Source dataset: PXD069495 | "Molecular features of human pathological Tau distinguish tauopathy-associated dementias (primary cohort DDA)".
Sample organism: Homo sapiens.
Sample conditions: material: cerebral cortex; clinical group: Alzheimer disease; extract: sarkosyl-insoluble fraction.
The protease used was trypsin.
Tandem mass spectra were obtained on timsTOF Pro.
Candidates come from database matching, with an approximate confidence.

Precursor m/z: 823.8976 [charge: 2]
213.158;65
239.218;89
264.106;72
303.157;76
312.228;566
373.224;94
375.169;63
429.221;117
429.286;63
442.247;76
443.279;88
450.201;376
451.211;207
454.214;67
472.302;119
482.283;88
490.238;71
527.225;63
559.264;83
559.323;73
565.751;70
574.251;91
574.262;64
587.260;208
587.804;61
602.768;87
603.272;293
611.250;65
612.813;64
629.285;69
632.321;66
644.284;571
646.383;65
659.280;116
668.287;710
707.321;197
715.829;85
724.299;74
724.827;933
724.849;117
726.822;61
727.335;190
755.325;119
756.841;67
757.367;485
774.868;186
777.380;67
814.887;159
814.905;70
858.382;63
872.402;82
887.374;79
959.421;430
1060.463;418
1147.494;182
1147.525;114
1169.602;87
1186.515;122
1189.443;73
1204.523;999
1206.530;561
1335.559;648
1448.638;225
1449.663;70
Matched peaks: 450.20 y3; 587.26 y4; 644.28 y5; 757.37 y6; 872.40 y7; 959.42 y8; 1060.46 y9; 1147.49 y10; 574.25 y10 2+; 1204.52 y11; 602.77 y11 2+; 1335.56 y12; 668.29 y12 2+; 1448.64 y13; 724.83 y13 2+; 312.23 b3; 565.75 y10-NH3 2+; 1186.52 y11-H2O; 659.28 y12-H2O 2+; 715.83 y13-H2O 2+; 482.28 b5-H2O; 814.89 precursor-H2O 2+; 213.16 internal VL
Leading candidate: VVLMGSTSDLGHC[+71.0371]EK - 99%
Modifications: propionamide on C13
Molecular formula: C68H115N19O24S2
Explained intensity: 64%
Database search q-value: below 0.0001
Species: Homo sapiens
Precursor neutral mass: 1645.781 Da
Stretches of unproven order: C13-K15